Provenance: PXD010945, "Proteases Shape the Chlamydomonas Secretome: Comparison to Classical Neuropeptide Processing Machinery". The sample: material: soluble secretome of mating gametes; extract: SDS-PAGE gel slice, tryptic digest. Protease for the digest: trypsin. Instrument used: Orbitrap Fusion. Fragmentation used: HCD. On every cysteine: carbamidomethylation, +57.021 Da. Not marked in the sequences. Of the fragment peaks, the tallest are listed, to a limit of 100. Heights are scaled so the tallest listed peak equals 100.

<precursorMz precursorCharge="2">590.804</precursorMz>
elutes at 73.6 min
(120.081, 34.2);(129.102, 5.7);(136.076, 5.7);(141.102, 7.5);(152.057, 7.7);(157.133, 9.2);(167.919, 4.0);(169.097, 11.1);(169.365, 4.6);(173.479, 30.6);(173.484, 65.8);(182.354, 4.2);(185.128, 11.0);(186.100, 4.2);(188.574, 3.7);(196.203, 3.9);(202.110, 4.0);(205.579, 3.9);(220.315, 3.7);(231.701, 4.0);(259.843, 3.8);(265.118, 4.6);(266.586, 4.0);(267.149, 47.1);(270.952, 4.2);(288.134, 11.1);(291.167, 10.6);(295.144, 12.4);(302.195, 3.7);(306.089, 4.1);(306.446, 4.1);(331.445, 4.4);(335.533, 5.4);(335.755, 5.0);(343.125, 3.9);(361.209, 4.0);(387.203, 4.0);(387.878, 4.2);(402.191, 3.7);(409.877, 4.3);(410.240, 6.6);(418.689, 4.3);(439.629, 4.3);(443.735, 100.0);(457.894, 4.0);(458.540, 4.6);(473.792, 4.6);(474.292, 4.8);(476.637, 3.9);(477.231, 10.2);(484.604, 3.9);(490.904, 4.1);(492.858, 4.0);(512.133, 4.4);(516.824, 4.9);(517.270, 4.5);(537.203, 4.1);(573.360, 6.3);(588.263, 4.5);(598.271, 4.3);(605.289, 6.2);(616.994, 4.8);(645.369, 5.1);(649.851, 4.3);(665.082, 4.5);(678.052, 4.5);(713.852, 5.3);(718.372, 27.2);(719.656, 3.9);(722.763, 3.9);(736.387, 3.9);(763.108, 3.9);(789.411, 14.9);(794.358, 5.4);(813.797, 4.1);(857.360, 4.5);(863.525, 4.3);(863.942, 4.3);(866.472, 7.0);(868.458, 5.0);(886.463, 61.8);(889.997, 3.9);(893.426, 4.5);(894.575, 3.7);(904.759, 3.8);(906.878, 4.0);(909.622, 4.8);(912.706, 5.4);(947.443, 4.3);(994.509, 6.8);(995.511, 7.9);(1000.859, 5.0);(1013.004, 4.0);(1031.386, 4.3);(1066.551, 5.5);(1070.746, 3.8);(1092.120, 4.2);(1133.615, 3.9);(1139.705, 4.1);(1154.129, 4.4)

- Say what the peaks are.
  291.167 y3 +SGK, 477.231 y5 +GE, 605.289 y6 +Q, 718.372 y7 +L, 789.411 y8 +A, 886.463 y9 +P, 443.735 y9++, 517.270 y10++ +F, 295.144 b2 +FF, 129.102 y1-H2O, 588.263 y6-NH3, 868.458 y9-H2O, 267.149 a2, 141.102 internal PA-CO, 169.097 internal PA, 410.240 internal PALQ, 120.081 immonium F

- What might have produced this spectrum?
    FFPALQGESGK, 0.99
Probable co-eluting peptide: LAEYEVLVDK [z=2] - 185.128 b2, 361.209 y3, 474.292 y4, 573.360 y5, 994.509 y8